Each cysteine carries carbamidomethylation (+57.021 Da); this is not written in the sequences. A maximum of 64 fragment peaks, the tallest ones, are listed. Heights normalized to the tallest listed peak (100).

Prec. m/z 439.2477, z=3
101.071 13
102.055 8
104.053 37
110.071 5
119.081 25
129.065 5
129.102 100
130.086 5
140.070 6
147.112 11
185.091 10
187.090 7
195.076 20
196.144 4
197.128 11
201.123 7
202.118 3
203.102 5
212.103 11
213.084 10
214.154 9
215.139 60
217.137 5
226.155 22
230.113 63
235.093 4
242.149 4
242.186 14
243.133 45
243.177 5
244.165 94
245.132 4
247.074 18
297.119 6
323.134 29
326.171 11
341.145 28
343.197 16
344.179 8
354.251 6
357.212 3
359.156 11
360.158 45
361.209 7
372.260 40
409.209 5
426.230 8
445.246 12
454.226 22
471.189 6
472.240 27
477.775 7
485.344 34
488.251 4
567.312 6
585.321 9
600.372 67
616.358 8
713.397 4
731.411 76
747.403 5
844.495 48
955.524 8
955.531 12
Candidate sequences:
1. IETQIMDIKPK - 99%
PTMs: none; Elemental formula: C58H102N14O18S; Theoretical neutral mass: 1314.7217 Da; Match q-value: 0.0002; Neutral mass: 1314.721 Da; Residues the ladder does not order: I1-E2
Peak labels: 101.071 = imm(Q), 102.055 = imm(E), 104.053 = imm(M), 129.102 = y1-H2O, 130.086 = y1-NH3, 147.112 = y1, 202.118 = int(TQ-CO), 212.103 = int(TQ-H2O), 214.154 = int(QI-CO), 215.139 = a2, 217.137 = int(IM-CO), 226.155 = y2-H2O, 230.113 = int(TQ), 242.149 = int(QI), 242.186 = int(IK), 243.133 = b2, 243.177 = y4 2+, 244.165 = y2, 245.132 = int(IM), 247.074 = int(MD), 326.171 = b3-H2O, 341.145 = int(ETQ-H2O), 343.197 = int(TQI), 344.179 = b3, 354.251 = y3-H2O, 357.212 = int(DIK), 359.156 = int(ETQ), 360.158 = int(IMD), 372.260 = y3, 454.226 = b4-H2O, 472.240 = b4, 477.775 = y8-H2O 2+, 485.344 = y4, 488.251 = int(MDIK), 567.312 = b5-H2O, 585.321 = b5, 600.372 = y5, 713.397 = y6-H2O, 731.411 = y6, 844.495 = y7, 955.531 = y8-NH3

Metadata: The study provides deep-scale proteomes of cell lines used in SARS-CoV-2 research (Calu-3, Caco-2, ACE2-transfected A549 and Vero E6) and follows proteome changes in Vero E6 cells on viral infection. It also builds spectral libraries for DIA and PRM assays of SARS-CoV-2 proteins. The sample was digested using trypsin. Mass spectrometer used: Orbitrap Fusion Lumos.